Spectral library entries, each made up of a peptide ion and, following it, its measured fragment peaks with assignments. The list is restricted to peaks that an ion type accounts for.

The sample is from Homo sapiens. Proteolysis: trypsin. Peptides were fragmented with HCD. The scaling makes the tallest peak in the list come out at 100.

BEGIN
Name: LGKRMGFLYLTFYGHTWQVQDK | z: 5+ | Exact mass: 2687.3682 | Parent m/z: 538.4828
idx,Ion m/z,norm. int.,annotation
1,110.07,30,immonium H
2,120.08,87,immonium F
3,129.10,15,y1-H2O
4,130.09,9,y1-NH3
5,136.08,93,immonium Y
6,147.11,17,y1
7,159.09,9,immonium W
8,167.09,6,int(GH-CO)
9,195.09,14,int(GH)
10,221.13,31,int(TF-CO)
11,239.11,6,int(HT)
12,244.09,4,int(QD)
13,249.12,9,int(TF)
14,249.16,16,int(LY-CO)
15,262.14,30,y2
16,277.16,9,int(LY)
17,296.14,7,int(GHT)
18,358.15,13,int(YGH)
19,372.19,15,y3-H2O
20,373.17,19,y3-NH3
21,390.20,19,y3
22,395.73,12,b7++
23,416.19,4,int(TWQ)
24,452.27,55,b8++
25,455.31,4,b4
26,459.20,7,int(YGHT)
27,470.23,5,y11+++
28,489.27,28,y4
29,505.22,5,int(FYGH)
30,512.25,15,y8-H2O++
31,521.26,22,y8++
32,524.79,5,b9-H2O++
33,533.80,100,b9++
34,534.88,7,parent-H2O^5
35,535.08,14,parent-NH3^5
36,540.77,15,y9-H2O++
37,549.77,30,y9++
38,590.34,38,b10++
39,600.30,11,y5-NH3
40,617.33,18,y5
41,622.30,21,y10-H2O++
42,631.30,78,y10++
43,640.87,11,b11++
44,695.83,12,y11-H2O++
45,704.84,54,y11++
46,746.36,10,y12-H2O++
47,755.36,32,y12++
48,790.44,24,b7
49,803.41,30,y6
50,903.53,22,b8
51,1041.52,4,y8
52,1066.59,14,b9
53,1098.54,13,y9
54,1261.60,5,y10
END
Est. probability: 99%

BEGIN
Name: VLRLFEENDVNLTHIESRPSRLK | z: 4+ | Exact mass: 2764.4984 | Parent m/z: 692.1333
idx,Ion m/z,norm. int.,annotation
1,102.06,12,immonium E
2,110.07,17,immonium H
3,120.08,22,immonium F
4,129.10,20,y1-H2O
5,130.09,11,y1-NH3
6,147.11,19,y1
7,185.09,3,int(PS)
8,185.17,18,a2
9,187.11,7,int(DV-CO)
10,202.08,17,int(ND-CO)
11,213.16,8,b2
12,215.10,3,int(DV)
13,215.14,8,int(LT)
14,217.08,5,int(ES)
15,230.08,3,int(ND)
16,369.26,3,b3
17,422.26,16,y7++
18,479.62,3,y12+++
19,479.95,3,y12+++ isotope
20,501.27,6,b8++
21,517.63,8,y13+++
22,543.32,7,y9++
23,549.78,3,b9-H2O++
24,550.27,4,b9-NH3++
25,550.65,9,y14+++
26,558.79,26,b9++
27,608.33,3,b10++
28,611.86,22,y10++
29,629.42,12,b5
30,653.87,3,y11-NH3++
31,662.38,49,y11++
32,687.63,3,parent-H2O++++
33,687.88,37,parent-NH3++++
34,688.13,39,parent-NH3++++ isotope
35,718.92,29,y12++
36,758.47,13,b6
37,767.43,14,y13-NH3++
38,775.94,100,y13++
39,816.96,6,y14-NH3++
40,825.48,20,y14++
41,882.98,8,y15++
42,883.48,10,y15++ isotope
43,887.51,13,b7
44,940.00,3,y16++
45,1001.53,8,b8
46,1116.57,36,b9
47,1215.64,6,b10
48,1329.68,3,b11
END
Est. probability: 99%

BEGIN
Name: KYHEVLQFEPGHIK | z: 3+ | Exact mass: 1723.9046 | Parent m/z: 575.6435
idx,Ion m/z,norm. int.,annotation
1,110.07,13,immonium H
2,120.08,22,immonium F
3,129.10,13,y1-H2O
4,130.09,5,y1-NH3
5,136.08,3,immonium Y
6,147.11,8,y1
7,201.12,9,int(EV-CO)
8,223.16,3,int(HI-CO)
9,229.12,3,int(EV)
10,242.15,7,int(LQ)
11,249.12,5,int(FE-CO)
12,251.15,6,int(HI)
13,260.20,5,y2
14,267.11,4,int(HE)
15,276.17,12,y5++
16,277.12,6,int(FE)
17,292.14,19,int(PGH)
18,301.13,4,int(YH)
19,329.17,10,b5++
20,331.68,5,y6-H2O++
21,366.18,4,int(HEV)
22,385.71,13,b6++
23,397.26,7,y3
24,405.22,17,int(PGHI)
25,411.21,3,b3-H2O
26,429.23,8,b3
27,430.17,5,int(YHE)
28,440.74,3,b7-H2O++
29,441.23,14,b7-NH3++
30,449.74,19,b7++
31,454.28,5,y4
32,469.25,5,y8-H2O++
33,469.74,6,y8-NH3++
34,479.26,3,int(HEVL)
35,514.77,3,b8-NH3++
36,523.28,11,b8++
37,529.24,3,int(YHEV)
38,540.26,4,b4-H2O
39,551.33,100,y5
40,558.27,9,b4
41,569.97,3,parent-NH3+++
42,587.80,6,b9++
43,629.34,3,a5
44,639.32,2,b5-H2O
45,657.34,21,b5
46,662.36,12,y6-H2O
47,680.37,13,y6
48,717.38,3,y12++
49,733.36,3,b12++
50,733.87,3,b12++ isotope
51,742.42,3,a6
52,753.40,4,b6-NH3
53,770.42,15,b6
54,827.44,34,y7
55,880.47,2,b7-H2O
56,881.45,3,b7-NH3
57,898.48,13,b7
58,937.49,3,y8-H2O
59,938.47,14,y8-NH3
60,955.49,6,y8
61,1045.54,6,b8
62,1174.59,3,b9
END
Est. probability: 99%

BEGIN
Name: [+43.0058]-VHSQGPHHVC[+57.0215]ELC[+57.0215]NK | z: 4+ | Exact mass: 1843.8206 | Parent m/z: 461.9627
idx,Ion m/z,norm. int.,annotation
1,129.10,77,y1-H2O
2,130.09,11,y1-NH3
3,133.04,56,immonium C(cam)
4,147.11,14,y1
5,244.13,14,y2-NH3
6,261.16,51,y2
7,280.14,31,b2
8,403.17,29,y6-H2O++
9,404.16,15,y3-NH3
10,421.18,100,y3
11,426.44,15,y14++++
12,437.86,9,b11+++
13,511.75,33,b9++
14,530.24,11,y8++
15,534.27,48,y4
16,552.26,9,b5
17,568.26,34,y14+++
18,591.76,14,b10++
19,645.30,18,y5-H2O
20,656.28,8,b11++
21,663.32,54,y5
22,786.36,54,b7
23,823.34,43,y6
24,922.43,11,y7
25,1059.48,10,y8
END
Est. probability: 99%